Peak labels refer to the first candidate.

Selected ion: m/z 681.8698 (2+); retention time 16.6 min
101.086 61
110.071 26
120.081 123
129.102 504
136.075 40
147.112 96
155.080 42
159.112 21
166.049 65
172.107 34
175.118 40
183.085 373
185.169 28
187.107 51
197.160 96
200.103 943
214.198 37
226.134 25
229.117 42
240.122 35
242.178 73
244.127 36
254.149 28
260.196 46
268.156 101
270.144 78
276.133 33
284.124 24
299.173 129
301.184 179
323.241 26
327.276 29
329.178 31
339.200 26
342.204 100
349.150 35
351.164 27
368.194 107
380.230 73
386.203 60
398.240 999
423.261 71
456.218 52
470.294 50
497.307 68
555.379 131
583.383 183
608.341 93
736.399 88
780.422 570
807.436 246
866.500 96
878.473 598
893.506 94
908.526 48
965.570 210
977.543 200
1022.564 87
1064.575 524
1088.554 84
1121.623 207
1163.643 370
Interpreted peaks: y1-H2O = 129.10, Y immonium = 136.08, y1 = 147.11, int. VS-CO = 159.11, a2 = 172.11, int. VS = 187.11, b2 = 200.10, y2 = 260.20, b3 = 299.17, int. NAY = 349.15, b4-H2O = 368.19, b4 = 386.20, y3 = 423.26, y5 = 608.34, y6 = 736.40, y7 = 807.44, y8 = 878.47, y9 = 977.54, y10 = 1064.58, y11 = 1163.64
Call: AQVSVAAQNAYLK, 0.99
Monoisotopic mass: 1361.7303 Da; Mass error: -3.9 ppm; Bonds covered: 10 of 12; Neutral mass: 1361.725 Da
Looks chimeric with: KIVEIPGEVPPGK/2 at m/z 681.90, with y4 = 398.24, b4 = 470.29, y5 = 497.31, b5 = 583.38, y8 = 780.42, b8 = 866.50, y9 = 893.51, b9 = 965.57, y11 = 1121.62

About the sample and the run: Digestion protease: trypsin.